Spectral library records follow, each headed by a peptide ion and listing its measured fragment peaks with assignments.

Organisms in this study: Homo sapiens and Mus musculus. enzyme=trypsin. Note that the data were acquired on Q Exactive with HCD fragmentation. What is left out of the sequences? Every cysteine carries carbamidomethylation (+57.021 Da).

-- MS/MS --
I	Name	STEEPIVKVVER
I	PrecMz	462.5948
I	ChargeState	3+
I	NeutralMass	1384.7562
|m/z|intensity|assignment|
|---|---|---|
|98.061|170||
|102.056|125|imm E|
|112.088|13|imm R-NH3|
|115.087|16||
|116.071|627||
|120.081|67||
|125.071|24||
|126.055|21||
|129.066|19||
|129.103|285||
|130.087|14||
|136.076|16||
|143.082|366||
|147.113|16||
|160.007|27||
|161.080|21||
|161.093|405|a2|
|171.077|172|b2-H2O|
|175.120|205|y1|
|183.150|320|PI-CO internal|
|185.092|18||
|189.088|236|b2|
|195.077|49||
|203.103|102|TE-CO internal|
|211.145|237|PI internal|
|213.087|90|TE-H2O internal|
|220.635|23||
|228.171|60|VK internal|
|231.098|246|TE internal|
|241.082|90|EE-H2O internal|
|259.093|118|EE internal|
|269.132|16||
|269.161|447||
|272.173|70||
|274.050|91||
|294.182|45||
|300.120|58|b3-H2O|
|304.162|16|y2|
|310.212|90|PIV internal|
|313.872|14||
|315.700|80|y5^2|
|338.133|26|EEP-H2O internal|
|342.114|57||
|343.206|20||
|356.145|22|EEP internal|
|359.139|77||
|365.234|56|y6^2|
|393.248|16||
|403.231|189|y3|
|405.245|15||
|405.747|61||
|421.777|81|y7^2|
|423.224|23||
|429.162|16|b4-H2O|
|438.309|50|PIVK internal|
|440.263|290||
|451.218|25||
|456.589|40|precursor-H2O^3|
|470.304|999|y8^2|
|502.299|450|y4|
|525.821|382|y9-H2O^2|
|534.825|60|y9^2|
|537.315|371||
|581.335|49||
|590.340|181|y10-H2O^2|
|599.346|191|y10^2|
|621.290|20||
|630.395|469|y5|
|650.379|17||
|712.430|18|y6-NH3|
|729.465|434|y6|
|776.418|18||
|842.548|124|y7|
|922.578|19|y8-NH3|
|939.603|303|y8|
|1068.638|17|y9|
|1233.538|17||
Assignment confidence: confident

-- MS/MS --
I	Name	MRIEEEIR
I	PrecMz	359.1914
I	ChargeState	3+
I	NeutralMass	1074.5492
|m/z|intensity|assignment|
|---|---|---|
|83.061|25||
|84.045|450|imm E-H2O|
|84.082|153||
|85.029|14||
|86.097|999|imm L/I|
|95.061|63||
|101.072|33||
|102.056|555|imm E|
|104.054|320|imm M|
|107.061|26||
|110.072|62||
|111.056|15||
|112.088|72|imm R-NH3|
|113.072|26||
|115.087|54||
|116.071|68||
|120.081|120||
|128.108|24||
|129.067|32||
|129.103|211||
|130.050|77||
|130.087|47||
|136.076|69||
|138.067|25||
|145.098|72||
|147.114|55||
|154.087|42||
|155.118|24||
|156.114|40||
|157.109|31|y1-H2O|
|157.134|42||
|158.093|115|y1-NH3|
|159.092|40||
|163.121|169||
|167.082|24||
|172.098|61||
|173.093|34||
|173.129|59||
|175.120|585|y1|
|183.113|14||
|183.148|19||
|185.129|29||
|187.145|37||
|197.129|61||
|201.124|60||
|215.140|65|IE-CO internal|
|227.642|23||
|229.100|31||
|234.547|14||
|240.146|40||
|241.082|61|EE-H2O internal|
|241.641|42||
|242.197|14||
|243.133|35|IE internal|
|251.644|41||
|253.166|29||
|259.093|34|EE internal|
|270.193|15|y2-H2O|
|271.123|384|b2-NH3|
|271.175|75|y2-NH3|
|272.174|47||
|288.120|26||
|288.149|375|b2|
|288.203|585|y2|
|322.188|31||
|329.160|44||
|353.230|27||
|371.241|45||
|373.241|61|a3|
|374.251|31||
|382.209|26||
|395.203|22||
|399.235|176|y3-H2O|
|401.234|100|b3|
|417.247|254|y3|
|427.229|27||
|454.754|53||
|455.250|36||
|463.758|154|y7-H2O^2|
|472.762|200|y7^2|
|477.755|30||
|482.271|38||
|487.337|26||
|502.280|79|a4|
|510.269|61||
|528.281|125|y4-H2O|
|530.276|216|b4|
|532.273|35||
|533.282|39||
|546.290|182|y4|
|574.368|75||
|604.320|42||
|621.301|25||
|631.320|36|a5|
|639.310|115||
|657.321|148|y5-H2O|
|659.320|82|b5|
|675.336|62|y5|
|718.390|14||
|802.476|38||
Assignment confidence: confident